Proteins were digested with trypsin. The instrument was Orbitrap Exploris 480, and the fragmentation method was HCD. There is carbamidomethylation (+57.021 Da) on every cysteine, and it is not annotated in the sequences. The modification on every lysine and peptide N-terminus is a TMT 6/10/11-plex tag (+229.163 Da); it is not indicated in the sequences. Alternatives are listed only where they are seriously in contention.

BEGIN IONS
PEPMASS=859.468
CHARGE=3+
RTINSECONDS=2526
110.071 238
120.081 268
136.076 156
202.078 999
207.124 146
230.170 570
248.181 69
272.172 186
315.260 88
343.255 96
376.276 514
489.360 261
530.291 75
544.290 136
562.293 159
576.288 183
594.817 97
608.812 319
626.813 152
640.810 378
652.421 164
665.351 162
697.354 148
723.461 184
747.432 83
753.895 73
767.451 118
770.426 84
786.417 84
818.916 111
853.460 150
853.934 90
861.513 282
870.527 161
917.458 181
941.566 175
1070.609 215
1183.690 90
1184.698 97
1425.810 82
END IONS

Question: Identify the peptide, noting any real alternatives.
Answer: IGPEGSM(ox)PHEIIEAFAYLK [99%]

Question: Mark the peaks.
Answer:
376.276  y1
489.360  y2
652.421  y3
723.461  y4
870.527  y5
941.566  y6
1070.609  y7
1183.690  y8
1425.810  y10
343.255  b1
770.426  b6
917.458  b7
576.288  b9(2+)
640.810  b10(2+)
697.354  b11(2+)
753.895  b12(2+)
853.934  b14(2+)
315.260  a1
853.460  prec-H2O(3+)
110.071  immonium H
120.081  immonium F
136.076  immonium Y
230.170  whole tag
1184.698  y8+i

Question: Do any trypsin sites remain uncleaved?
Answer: There are none.

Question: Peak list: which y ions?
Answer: y1, y2, y3, y4, y5, y6, y7, y8 and y10.

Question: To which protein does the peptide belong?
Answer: Fumarate hydratase class II (fumC, A0A411DP64, Chryseobacterium indologenes), residues 34 to 52 (other genes whose proteins hold it: 1).

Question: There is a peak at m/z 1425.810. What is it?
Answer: Ion y10 is the peak at m/z 1425.810: the last 10 residues (EIIEAFAYLK), charge 1+.